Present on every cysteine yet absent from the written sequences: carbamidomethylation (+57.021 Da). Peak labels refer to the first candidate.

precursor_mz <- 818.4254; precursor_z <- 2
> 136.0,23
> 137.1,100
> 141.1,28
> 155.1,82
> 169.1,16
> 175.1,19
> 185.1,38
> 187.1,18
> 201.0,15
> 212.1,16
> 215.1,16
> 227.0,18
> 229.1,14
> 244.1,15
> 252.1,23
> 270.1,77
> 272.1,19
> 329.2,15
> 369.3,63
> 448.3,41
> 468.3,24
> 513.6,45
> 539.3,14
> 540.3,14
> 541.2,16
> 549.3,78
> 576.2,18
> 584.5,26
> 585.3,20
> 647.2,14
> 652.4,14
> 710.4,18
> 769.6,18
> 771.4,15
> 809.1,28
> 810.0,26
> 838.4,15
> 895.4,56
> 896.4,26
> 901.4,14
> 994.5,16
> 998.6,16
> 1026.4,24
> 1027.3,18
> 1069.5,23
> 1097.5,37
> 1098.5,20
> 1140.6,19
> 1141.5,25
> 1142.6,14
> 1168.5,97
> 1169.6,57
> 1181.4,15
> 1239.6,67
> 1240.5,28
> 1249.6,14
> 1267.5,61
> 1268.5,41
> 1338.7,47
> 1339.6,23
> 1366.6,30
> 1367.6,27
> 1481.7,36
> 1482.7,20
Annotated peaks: 155.1 = y(1), 270.1 = y(2), 369.3 = y(3), 468.3 = y(4), 539.3 = y(5), 710.4 = b(6), 838.4 = b(8), 895.4 = b(9), 448.3 = b(9)++, 1026.4 = b(10), 513.6 = b(10)++, 1097.5 = b(11), 549.3 = b(11)++, 1168.5 = b(12), 1267.5 = b(13), 1366.6 = b(14), 1481.7 = b(15), 137.1 = y(1)-H2O, 252.1 = y(2)-H2O, 1249.6 = b(13)-H2O, 1069.5 = y(11)-NH3 or a(11), 896.4 = b(9) iso1, 1027.3 = b(10) iso1, 1098.5 = b(11) iso1, 1169.6 = b(12) iso1, 1268.5 = b(13) iso1, 1367.6 = b(14) iso1, 1482.7 = b(15) iso1
Proposed sequence: R[Label:13C(6)15N(4)]AAQLCGAGMAAVVDK[Label:13C(6)15N(2)]
Conf.: 99%
Alternatives: none found
PTMs: a heavy SILAC label on R1 and a heavy SILAC label on K16 | Formula: C54[13C]12H116N16[15N]6O21S2 | Mass error: +0.7 ppm | Share of listed intensity explained: 60% | Bonds covered: 9 of 15 | Protein: Hexokinase-1 (HK1, P19367) | Residues: 829-844 | Neutral mass: 1634.836 Da | Order not fixed by the main ion series: R1-C6, G7-A8

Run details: Organism of origin: Homo sapiens. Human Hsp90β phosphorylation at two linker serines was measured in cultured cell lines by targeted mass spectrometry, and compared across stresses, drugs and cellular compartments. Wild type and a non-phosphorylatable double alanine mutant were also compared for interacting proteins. Run on Orbitrap Fusion. Fragment m/z values are accurate only to about 0.5.